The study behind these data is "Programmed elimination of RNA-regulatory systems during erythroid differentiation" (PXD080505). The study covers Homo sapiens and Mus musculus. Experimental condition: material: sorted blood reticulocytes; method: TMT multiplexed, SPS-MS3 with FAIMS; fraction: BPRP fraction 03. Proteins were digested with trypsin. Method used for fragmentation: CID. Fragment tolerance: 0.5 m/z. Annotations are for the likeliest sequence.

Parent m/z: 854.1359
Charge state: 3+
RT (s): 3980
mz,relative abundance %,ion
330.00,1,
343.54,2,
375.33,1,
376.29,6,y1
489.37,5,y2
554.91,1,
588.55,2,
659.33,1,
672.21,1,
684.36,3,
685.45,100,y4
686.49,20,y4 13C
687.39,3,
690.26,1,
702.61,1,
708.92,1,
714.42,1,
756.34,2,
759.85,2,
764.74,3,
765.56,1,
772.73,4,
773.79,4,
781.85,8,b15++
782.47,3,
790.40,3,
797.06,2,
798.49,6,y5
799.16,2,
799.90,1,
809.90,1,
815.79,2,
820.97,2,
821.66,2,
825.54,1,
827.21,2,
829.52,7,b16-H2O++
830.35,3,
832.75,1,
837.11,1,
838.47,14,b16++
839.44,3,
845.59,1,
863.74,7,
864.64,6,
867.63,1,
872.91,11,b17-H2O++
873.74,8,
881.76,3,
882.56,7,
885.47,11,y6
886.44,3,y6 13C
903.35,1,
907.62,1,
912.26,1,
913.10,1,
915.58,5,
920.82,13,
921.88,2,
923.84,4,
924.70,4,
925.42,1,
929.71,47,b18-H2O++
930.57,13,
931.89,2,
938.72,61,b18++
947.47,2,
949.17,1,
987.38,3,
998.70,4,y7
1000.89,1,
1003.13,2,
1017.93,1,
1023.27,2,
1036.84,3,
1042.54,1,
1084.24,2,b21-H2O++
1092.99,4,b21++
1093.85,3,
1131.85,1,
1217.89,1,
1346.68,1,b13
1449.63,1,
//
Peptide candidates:
* NLPAHGGQNQLDTSEISLPVLK(tmt) [probable]
Monoisotopic mass: 2559.3860 Da
Intensity explained: 65%
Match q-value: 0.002
Source protein: PAS domain-containing serine/threonine-protein kinase (Pask, Q8CEE6)
Residues: 508-529
Order not shown by the fragments: N1-T13, S14-E15, P19-V20